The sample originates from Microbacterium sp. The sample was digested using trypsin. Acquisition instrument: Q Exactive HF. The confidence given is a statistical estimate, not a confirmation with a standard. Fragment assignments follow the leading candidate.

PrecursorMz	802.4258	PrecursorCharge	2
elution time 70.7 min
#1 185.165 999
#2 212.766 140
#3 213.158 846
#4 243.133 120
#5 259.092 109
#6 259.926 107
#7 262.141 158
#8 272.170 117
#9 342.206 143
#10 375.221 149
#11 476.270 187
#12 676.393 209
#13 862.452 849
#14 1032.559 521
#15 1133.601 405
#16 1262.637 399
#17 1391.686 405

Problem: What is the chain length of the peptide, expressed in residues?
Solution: 15 residues long.

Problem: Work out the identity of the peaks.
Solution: 262.14: y2 +DK, 375.22: y3 +I, 476.27: y4 +T, 676.39: y6 +TV, 862.45: y8 +GE, 1032.56: y10 +GL, 1133.60: y11 +T, 1262.64: y12 +E, 1391.69: y13 +E, 213.16: b2 +VL, 342.21: b3 +E, 185.17: a2, 243.13: internal-LE, 259.09: internal-EE

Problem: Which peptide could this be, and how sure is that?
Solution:
1. VLEETGLGETVTIDK (prob. 99%)

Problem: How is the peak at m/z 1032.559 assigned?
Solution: The signal at m/z 1032.559 corresponds to y10, namely the last 10 residues (GLGETVTIDK), charge 1+.